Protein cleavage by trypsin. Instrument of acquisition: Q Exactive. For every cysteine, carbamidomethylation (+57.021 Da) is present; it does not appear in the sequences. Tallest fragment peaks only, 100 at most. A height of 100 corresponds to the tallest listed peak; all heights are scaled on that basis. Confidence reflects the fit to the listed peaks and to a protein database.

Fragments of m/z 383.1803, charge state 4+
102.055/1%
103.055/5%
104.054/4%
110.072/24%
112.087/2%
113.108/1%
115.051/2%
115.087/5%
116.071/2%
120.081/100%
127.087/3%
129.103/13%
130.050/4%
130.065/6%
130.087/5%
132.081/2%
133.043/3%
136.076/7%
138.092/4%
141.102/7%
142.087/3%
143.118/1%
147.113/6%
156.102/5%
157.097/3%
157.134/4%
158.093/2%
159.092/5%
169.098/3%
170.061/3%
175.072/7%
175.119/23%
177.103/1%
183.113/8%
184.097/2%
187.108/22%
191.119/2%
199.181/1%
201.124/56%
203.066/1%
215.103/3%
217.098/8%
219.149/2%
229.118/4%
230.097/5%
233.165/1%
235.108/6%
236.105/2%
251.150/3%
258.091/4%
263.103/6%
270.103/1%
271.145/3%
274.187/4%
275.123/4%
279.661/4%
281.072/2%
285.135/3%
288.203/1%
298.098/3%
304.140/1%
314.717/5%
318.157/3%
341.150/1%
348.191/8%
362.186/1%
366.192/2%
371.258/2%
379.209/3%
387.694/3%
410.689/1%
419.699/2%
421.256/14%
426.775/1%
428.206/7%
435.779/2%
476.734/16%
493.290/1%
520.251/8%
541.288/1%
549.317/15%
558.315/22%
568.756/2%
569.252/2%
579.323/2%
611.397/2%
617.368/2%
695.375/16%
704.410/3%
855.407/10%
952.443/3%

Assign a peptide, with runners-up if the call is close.
DLFDSPCHHFVR (99%)

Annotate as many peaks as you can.
imm. H at 110.07, imm. R-NH3 at 112.09, imm. F at 120.08, imm. C(cam) at 133.04, y1-NH3+ at 158.09, internal DS-CO at 175.07, y1+ at 175.12, a2+ at 201.12, internal DS at 203.07, b2+ at 229.12, internal PC-CO at 230.10, internal FD-CO at 235.11, internal PC at 258.09, internal FD at 263.10, internal CH-CO at 270.10, y4-NH3++ at 271.15, y2+ at 274.19, internal HH at 275.12, y4++ at 279.66, internal HF at 285.14, internal CH at 298.10, y7+++ at 318.16, y5++ at 348.19, y3+ at 421.26, y6++ at 428.21, y7++ at 476.73, y8++ at 520.25, y4-NH3+ at 541.29, y4+ at 558.32, y9-H2O++ at 568.76, y9-NH3++ at 569.25, y5+ at 695.38, y6+ at 855.41

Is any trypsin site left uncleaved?
No.